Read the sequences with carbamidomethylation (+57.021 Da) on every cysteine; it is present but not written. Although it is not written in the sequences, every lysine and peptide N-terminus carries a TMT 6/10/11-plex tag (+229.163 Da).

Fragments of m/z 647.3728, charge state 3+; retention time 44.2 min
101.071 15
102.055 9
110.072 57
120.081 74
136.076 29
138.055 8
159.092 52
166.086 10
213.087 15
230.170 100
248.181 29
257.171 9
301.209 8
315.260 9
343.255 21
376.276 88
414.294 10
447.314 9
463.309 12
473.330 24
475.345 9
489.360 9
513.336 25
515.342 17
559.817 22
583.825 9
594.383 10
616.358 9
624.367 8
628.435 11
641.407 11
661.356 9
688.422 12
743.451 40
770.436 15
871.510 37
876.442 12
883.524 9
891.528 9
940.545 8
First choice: ALTLDQWLEQHK [0.99]
Formula: C83[13C]8H144N20[15N]2O24
Precursor mass error: +1.7 ppm
Matched intensity: 57%
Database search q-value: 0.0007
Observed mass: 1939.097 Da
Order taken from the database: L4-D5, E9-Q10
Explained peaks:
101.071 15 imm Q
102.055 9 imm E
110.072 57 imm H
120.081 74 unassigned
136.076 29 unassigned
138.055 8 unassigned
159.092 52 imm W
166.086 10 unassigned
213.087 15 unassigned
230.170 100 intact tag
248.181 29 unassigned
257.171 9 y2²⁺
301.209 8 b1
315.260 9 unassigned
343.255 21 unassigned
376.276 88 y1
414.294 10 b2
447.314 9 unassigned
463.309 12 unassigned
473.330 24 unassigned
475.345 9 unassigned
489.360 9 unassigned
513.336 25 y2
515.342 17 b3
559.817 22 unassigned
583.825 9 unassigned
594.383 10 unassigned
616.358 9 unassigned
624.367 8 y3-NH3
628.435 11 unassigned
641.407 11 unassigned
661.356 9 unassigned
688.422 12 unassigned
743.451 40 b5
770.436 15 y4
871.510 37 b6
876.442 12 unassigned
883.524 9 y5
891.528 9 unassigned
940.545 8 unassigned

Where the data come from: Taxon: Homo sapiens. Synovial tissue lysed in SDT buffer (SDS, Tris, DTT), trypsin digestion, TMT labelling, high pH reversed-phase fractionation into fractions, LC-MS/MS on Q Exactive. Conditions of this sample: run type: fraction series; material: synovial tissue; mixed groups: rheumatoid arthritis pools and osteoarthritis pools; extract: high pH reversed-phase peptide fraction. Digestion protease: trypsin. Spectra from Q Exactive, fragmentation method HCD.